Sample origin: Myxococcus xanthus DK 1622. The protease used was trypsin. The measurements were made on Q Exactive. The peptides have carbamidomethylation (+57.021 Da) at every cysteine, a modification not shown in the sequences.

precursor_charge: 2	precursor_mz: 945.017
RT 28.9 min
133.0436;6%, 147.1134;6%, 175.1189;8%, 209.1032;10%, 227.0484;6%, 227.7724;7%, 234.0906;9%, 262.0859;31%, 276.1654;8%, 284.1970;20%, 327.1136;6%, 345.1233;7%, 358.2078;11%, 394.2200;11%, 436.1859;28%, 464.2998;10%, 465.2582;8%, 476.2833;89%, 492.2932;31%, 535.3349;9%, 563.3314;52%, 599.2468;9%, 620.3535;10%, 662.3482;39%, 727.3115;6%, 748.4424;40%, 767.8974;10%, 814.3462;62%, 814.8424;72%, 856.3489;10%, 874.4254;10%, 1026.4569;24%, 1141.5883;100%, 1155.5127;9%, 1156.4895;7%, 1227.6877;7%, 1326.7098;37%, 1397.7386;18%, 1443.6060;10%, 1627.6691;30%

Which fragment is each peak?
mz,ion
175.1189,y1 +R
476.2833,y4 +STL
662.3482,y6 +AN(+0.98)
874.4254,y8 +PD
1141.5883,y11 +PVA
1326.7098,y13 +GK
1397.7386,y14 +A
767.8974,y15++ +H
284.1970,b3 +AVL
492.2932,b5 +AH
563.3314,b6 +A
620.3535,b7 +G
748.4424,b8 +K
1227.6877,b13
464.2998,a5
535.3349,a6
209.1032,int(AH)
394.2200,int(HAGK)

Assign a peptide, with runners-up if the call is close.
AVLAHAGKPVAPDAN(+0.98)STLR (confident, 98%)

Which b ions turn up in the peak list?
b3, b5, b6, b7, b8 and b13.

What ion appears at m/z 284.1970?
The peak at m/z 284.1970 belongs to b3, i.e. the first 3 residues (AVL), charge 1+.

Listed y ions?
y1, y4, y6, y8, y11, y13, y14 and y15.